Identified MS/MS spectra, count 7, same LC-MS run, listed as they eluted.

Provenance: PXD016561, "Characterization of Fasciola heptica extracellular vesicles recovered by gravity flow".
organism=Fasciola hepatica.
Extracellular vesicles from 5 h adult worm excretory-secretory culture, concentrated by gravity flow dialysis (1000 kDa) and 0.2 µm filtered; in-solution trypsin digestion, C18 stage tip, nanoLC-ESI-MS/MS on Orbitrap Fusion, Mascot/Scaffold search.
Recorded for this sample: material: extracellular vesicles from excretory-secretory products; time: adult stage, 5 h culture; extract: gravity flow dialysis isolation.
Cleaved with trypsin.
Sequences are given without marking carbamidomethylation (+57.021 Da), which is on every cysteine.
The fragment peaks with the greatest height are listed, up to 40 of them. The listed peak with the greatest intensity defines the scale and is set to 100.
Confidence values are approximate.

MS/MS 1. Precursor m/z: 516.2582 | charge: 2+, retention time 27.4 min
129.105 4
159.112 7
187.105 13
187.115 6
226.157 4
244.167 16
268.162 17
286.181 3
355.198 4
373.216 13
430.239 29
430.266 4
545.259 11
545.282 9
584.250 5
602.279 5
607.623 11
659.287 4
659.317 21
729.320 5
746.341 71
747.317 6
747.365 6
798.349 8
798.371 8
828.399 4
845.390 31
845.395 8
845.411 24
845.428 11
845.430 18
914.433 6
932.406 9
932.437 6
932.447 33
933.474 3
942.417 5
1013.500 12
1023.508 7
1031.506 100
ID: VSVSNDGPTR (confidence 99%)
Theoretical neutral mass: 1030.5043 Da
Error: -2.4 ppm
Backbone bonds with an ion: 7 of 9
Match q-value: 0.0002
Measured neutral mass: 1030.502 Da
Annotated peaks: 373.22 = y3; 430.24 = y4; 545.26 = y5; 659.32 = y6; 746.34 = y7; 845.41 = y8; 932.45 = y9; 187.11 = b2; 286.18 = b3; 602.28 = b6; 659.29 = b7; 729.32 = y7-NH3; 828.40 = y8-NH3; 914.43 = y9-H2O; 268.16 = b3-H2O; 355.20 = b4-H2O; 159.11 = a2; 1031.51 = precursor

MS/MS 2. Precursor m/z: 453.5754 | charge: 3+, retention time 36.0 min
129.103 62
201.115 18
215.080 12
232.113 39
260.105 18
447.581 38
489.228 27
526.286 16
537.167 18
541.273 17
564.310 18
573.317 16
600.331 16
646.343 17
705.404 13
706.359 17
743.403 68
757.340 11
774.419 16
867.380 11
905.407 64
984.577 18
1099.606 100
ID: CVDLKPNGSQIK (confidence 90%)
Theoretical neutral mass: 1357.7024 Da
Error: +1.5 ppm
Backbone bonds with an ion: 4 of 11
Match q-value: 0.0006
Measured neutral mass: 1357.704 Da
Annotated peaks: 646.34 = y6; 743.40 = y7; 984.58 = y9; 1099.61 = y10; 260.11 = b2; 129.10 = y1-H2O; 232.11 = a2

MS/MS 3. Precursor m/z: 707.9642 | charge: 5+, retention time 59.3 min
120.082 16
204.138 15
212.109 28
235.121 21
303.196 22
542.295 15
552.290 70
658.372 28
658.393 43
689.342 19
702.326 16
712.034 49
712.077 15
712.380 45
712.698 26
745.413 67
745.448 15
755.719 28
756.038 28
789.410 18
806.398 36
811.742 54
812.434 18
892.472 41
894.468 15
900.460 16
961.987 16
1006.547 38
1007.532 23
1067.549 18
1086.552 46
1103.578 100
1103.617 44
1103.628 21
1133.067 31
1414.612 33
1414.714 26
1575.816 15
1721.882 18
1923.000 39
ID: HPLPHSHPHLQRPM[Oxidation]LQPNMPAPNFSGQAVVGK (confidence 90%)
Theoretical neutral mass: 3534.7878 Da
Error: -0.9 ppm
Backbone bonds with an ion: 11 of 31
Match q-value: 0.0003
Measured neutral mass: 3534.785 Da
Annotated peaks: 204.14 = y2; 658.39 = y7; 745.41 = y8; 892.47 = y9; 1006.55 = y10; 1103.58 = y11; 552.29 = y11²⁺; 235.12 = b2; 806.40 = b7; 1923.00 = b16; 961.99 = b16²⁺; 1067.55 = b18²⁺; 712.03 = b18³⁺; 1133.07 = b19²⁺; 755.72 = b19³⁺; 811.74 = b21³⁺; 1086.55 = y11-NH3; 120.08 = immonium F

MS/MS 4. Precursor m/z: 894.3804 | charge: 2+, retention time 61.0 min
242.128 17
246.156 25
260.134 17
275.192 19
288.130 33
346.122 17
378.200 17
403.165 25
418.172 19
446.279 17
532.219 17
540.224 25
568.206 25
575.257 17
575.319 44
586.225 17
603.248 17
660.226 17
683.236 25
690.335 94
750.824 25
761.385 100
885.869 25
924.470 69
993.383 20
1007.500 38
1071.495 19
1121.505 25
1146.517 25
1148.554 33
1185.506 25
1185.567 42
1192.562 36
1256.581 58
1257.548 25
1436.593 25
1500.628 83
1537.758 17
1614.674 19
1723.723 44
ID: WTDEANM[Oxidation]YADESIAR (confidence 99%)
Theoretical neutral mass: 1786.7468 Da
Error: -0.3 ppm
Backbone bonds with an ion: 10 of 14
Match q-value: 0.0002
Measured neutral mass: 1786.746 Da
Annotated peaks: 246.16 = y2; 446.28 = y4; 575.32 = y5; 690.34 = y6; 761.39 = y7; 1071.50 = y9; 1185.51 = y10; 1256.58 = y11; 1500.63 = y13; 750.82 = y13²⁺; 288.13 = b2; 403.17 = b3; 603.25 = b5; 1192.56 = y11-CH4SO; 885.87 = precursor-NH3²⁺

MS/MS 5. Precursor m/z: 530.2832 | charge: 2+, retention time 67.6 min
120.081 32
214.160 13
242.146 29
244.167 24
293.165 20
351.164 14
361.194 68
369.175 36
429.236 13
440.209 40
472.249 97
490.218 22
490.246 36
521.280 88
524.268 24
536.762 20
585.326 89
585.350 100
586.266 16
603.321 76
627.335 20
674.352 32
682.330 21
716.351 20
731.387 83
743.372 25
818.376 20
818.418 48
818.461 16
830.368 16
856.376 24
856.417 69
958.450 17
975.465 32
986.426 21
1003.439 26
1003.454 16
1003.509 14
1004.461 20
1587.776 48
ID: QLSGAIEWR (confidence 99%)
Theoretical neutral mass: 1058.5509 Da
Error: +0.9 ppm
Backbone bonds with an ion: 6 of 8
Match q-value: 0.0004
Measured neutral mass: 1058.552 Da
Annotated peaks: 361.19 = y2; 490.25 = y3; 603.32 = y4; 674.35 = y5; 731.39 = y6; 818.42 = y7; 242.15 = b2; 293.17 = y4-H2O²⁺; 369.18 = b4-NH3; 440.21 = b5-NH3; 682.33 = b7-NH3; 521.28 = precursor-H2O²⁺

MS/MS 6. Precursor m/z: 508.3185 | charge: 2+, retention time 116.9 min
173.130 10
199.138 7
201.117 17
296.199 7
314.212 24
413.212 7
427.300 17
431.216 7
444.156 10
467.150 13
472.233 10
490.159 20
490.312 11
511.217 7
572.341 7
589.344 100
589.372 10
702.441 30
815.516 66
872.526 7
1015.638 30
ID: SLLLPFVAR (confidence 90%)
Theoretical neutral mass: 1014.6226 Da
Error: -0.2 ppm
Backbone bonds with an ion: 3 of 8
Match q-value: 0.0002
Measured neutral mass: 1014.622 Da
Annotated peaks: 589.34 = y5; 702.44 = y6; 815.52 = y7; 314.21 = b3; 427.30 = b4; 296.20 = b3-H2O; 173.13 = a2; 1015.64 = precursor

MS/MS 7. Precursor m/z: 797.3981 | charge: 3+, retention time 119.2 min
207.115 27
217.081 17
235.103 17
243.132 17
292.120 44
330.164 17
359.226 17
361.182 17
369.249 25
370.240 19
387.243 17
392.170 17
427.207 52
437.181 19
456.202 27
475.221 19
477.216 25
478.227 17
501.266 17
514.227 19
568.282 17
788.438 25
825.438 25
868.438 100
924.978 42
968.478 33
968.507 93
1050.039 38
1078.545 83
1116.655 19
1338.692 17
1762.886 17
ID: SFGYSLSSNFIHLMVNRFDR (confidence 90%)
Theoretical neutral mass: 2389.1637 Da
Error: +3.7 ppm
Backbone bonds with an ion: 5 of 19
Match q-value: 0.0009
Measured neutral mass: 2389.172 Da
Annotated peaks: 868.44 = y14²⁺; 924.98 = y15²⁺; 968.51 = y16²⁺; 1050.04 = y17²⁺; 1078.55 = y18²⁺; 235.10 = b2; 437.18 = b4-H2O; 968.48 = b17-H2O²⁺; 207.12 = a2